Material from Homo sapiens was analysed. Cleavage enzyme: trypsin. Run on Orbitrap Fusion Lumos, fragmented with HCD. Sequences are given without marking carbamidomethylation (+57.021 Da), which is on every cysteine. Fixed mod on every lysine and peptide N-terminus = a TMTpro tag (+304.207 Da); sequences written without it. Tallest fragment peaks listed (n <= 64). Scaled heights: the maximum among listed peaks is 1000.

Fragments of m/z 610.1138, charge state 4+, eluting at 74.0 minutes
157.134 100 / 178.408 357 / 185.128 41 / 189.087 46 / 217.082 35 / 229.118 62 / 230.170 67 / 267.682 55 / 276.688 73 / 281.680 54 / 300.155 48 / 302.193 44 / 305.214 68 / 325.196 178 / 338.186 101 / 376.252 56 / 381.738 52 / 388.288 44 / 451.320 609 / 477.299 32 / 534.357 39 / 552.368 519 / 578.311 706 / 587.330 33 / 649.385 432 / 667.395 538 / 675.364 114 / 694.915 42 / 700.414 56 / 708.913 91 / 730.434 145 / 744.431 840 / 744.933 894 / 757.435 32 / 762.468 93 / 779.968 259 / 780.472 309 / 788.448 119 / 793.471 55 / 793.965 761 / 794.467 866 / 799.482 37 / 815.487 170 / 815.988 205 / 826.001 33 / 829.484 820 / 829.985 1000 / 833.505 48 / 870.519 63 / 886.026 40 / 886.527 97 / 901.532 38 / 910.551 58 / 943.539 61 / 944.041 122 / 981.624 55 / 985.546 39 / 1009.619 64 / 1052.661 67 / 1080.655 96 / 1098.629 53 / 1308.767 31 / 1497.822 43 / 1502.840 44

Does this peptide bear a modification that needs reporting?
The answer is no.

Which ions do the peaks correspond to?
451.320 [y1], 552.368 [y2], 276.688 [y2++], 667.395 [y3], 780.472 [y4], 376.252 [b1], 578.311 [b3], 675.364 [b4], 788.448 [b5], 901.532 [b6], 708.913 [b10++], 744.431 [b11++], 793.965 [b12++], 829.484 [b13++], 886.026 [b14++], 943.539 [b15++], 534.357 [y2-H2O], 267.682 [y2-H2O++], 649.385 [y3-H2O], 325.196 [y3-H2O++], 762.468 [y4-H2O], 381.738 [y4-H2O++], 833.505 [y5-H2O], 985.546 [b16-NH3++], 157.134 [AL-CO internal], 185.128 [AL internal], 189.087 [DT-CO internal], 217.082 [DT internal], 229.118 [LD internal], 300.155 [ALD internal], 305.214 [whole tag], 744.933 [b11++ isotope], 794.467 [b12++ isotope], 829.985 [b13++ isotope], 944.041 [b15++ isotope]

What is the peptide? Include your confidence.
ASDPILYRPVAVALDTK (confidence 99%)

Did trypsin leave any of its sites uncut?
Zero missed sites.

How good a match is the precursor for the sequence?
Taking 610.1132 as the calculated m/z, the error equals +1.0 ppm.

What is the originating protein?
Pyruvate kinase PKM (PKM, P14618), residues 99 to 115.

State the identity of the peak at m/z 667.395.
The peak at m/z 667.395 is y3: the last 3 residues (DTK), charge 1+.